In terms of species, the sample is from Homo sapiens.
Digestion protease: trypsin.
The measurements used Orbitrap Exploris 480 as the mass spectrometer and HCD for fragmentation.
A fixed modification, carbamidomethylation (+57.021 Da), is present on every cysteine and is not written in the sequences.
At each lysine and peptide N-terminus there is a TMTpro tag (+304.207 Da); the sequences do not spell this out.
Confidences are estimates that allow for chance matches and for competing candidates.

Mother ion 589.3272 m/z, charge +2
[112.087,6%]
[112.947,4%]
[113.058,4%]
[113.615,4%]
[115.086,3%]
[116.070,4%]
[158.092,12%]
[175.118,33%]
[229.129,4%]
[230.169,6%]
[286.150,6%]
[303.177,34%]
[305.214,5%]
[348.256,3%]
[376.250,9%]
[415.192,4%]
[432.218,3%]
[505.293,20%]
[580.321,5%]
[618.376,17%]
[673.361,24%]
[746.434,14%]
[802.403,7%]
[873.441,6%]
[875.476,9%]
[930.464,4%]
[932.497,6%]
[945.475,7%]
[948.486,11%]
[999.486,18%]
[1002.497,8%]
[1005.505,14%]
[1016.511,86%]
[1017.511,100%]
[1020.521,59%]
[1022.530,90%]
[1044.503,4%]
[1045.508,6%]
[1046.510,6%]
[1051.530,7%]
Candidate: AELQEGAR 99%
Modifications: only the fixed ones; Bond coverage: 7 of 7; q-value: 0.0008; Protein: Apolipoprotein A-I (APOA1, P02647); Protein positions: 148-155; Measured neutral mass: 1176.640 Da; Residues whose order the peaks leave open: none
What each peak is:
y1	175.118
y3	303.177
y4	432.218
y6	673.361
y7	802.403
b1	376.250
b2	505.293
b3	618.376
b4	746.434
b5	875.476
b6	932.497
y1-17	158.092
y2-17	229.129
y3-17	286.150
y4-17	415.192
a1	348.256
prec-18^2	580.321
Imm-R-17	112.087
whole tag	305.214